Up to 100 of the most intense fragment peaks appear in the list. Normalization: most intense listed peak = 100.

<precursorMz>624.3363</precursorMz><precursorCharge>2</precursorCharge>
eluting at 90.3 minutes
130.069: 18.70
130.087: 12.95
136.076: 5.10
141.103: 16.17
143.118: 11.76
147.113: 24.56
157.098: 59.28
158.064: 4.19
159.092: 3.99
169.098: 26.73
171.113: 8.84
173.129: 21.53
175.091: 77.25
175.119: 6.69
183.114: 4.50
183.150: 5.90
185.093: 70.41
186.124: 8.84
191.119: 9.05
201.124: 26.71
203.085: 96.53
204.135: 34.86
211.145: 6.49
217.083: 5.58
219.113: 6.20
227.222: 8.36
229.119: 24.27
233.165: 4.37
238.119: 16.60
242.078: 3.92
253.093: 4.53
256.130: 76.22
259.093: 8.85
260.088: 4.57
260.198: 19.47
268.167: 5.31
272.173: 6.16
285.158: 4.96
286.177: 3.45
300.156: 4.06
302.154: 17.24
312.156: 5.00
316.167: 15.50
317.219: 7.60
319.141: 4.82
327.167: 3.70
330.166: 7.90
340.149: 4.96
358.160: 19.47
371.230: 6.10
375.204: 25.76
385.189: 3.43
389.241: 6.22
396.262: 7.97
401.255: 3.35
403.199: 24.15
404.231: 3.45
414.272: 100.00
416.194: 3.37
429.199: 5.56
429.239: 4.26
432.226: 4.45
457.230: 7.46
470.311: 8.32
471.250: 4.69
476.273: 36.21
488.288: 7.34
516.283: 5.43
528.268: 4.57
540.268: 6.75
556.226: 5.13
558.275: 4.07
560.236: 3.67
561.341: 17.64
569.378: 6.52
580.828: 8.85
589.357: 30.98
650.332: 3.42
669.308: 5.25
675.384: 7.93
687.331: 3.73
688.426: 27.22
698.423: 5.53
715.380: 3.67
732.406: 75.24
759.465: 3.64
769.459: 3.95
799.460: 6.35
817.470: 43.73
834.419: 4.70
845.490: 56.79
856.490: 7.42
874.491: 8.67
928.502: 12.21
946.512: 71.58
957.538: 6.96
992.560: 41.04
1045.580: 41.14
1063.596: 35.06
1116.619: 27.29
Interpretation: MAVEEVISELK (90%)
Modified residues: none
Formula: C54H94N12O19S
Mass error: +8.1 ppm
Source protein: 60 kDa heat shock protein, mitochondrial (hspd1, Q803B0)
Taxon: Danio rerio
Order not shown by the fragments: none
What each peak is:
203.085,b2
175.091,a2
946.512,y8
817.470,y7
1045.580,y9
476.273,y4
589.357,y5
1116.619,y10
688.426,y6
147.113,y1
260.198,y2
358.160,int. VEE
302.154,b3
130.087,y1-17
928.502,y8-18
330.166,int. ISE
457.230,int. VEEV
799.460,y7-18
389.241,y3
371.230,y3-18
429.199,int. AVEE
312.156,int. ISE-18
340.149,int. VEE-18
429.239,int. EVIS
300.156,int. AVE
560.236,b5
286.177,y5-18(2+)

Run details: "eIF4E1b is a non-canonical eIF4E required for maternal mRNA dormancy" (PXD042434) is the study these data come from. This sample is of Danio rerio origin. Proteins were digested with trypsin. The method of fragmentation was HCD.